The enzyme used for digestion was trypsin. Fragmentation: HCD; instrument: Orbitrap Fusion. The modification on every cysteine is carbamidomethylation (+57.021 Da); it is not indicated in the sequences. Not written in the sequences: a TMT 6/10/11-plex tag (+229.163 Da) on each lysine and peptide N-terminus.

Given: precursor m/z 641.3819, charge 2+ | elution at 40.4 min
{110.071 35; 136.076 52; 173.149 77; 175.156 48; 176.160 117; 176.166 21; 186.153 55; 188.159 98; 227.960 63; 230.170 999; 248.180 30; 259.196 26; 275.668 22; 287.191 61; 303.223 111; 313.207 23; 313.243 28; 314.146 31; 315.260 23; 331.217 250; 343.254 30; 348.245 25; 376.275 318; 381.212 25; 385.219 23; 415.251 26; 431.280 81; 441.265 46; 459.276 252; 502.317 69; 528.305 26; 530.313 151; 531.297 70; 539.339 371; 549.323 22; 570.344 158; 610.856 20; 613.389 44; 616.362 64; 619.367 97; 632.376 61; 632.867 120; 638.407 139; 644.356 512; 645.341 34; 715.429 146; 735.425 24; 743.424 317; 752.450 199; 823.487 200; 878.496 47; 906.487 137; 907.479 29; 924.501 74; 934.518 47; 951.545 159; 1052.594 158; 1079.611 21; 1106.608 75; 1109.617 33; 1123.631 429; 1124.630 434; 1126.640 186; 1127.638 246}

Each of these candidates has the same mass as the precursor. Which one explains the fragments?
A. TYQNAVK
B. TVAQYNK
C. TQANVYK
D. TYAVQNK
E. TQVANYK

C; TQANVYK. b and y ions that find a matching peak: 4 for A, 4 for B, 12 for C, 4 for D and 8 for E.

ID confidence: near certain
Fragment assignments: 230.170 [cleaved tag], 644.356 [b4], 539.339 [y2], 376.275 [y1], 743.424 [b5], 459.276 [b2], 331.217 [b1], 823.487 [y5], 752.450 [y4], 951.545 [y6], 530.313 [b3], 715.429 [a5], 638.407 [y3], 906.487 [b6], 632.867 [parent-NH3++], 303.223 [a1], 431.280 [a2], 502.317 [a3], 616.362 [a4], 632.376 [parent-H2O++], 136.076 [immonium Y], 934.518 [y6-NH3], 878.496 [a6], 441.265 [b2-H2O], 314.146 [internal QAN], 735.425 [y4-NH3]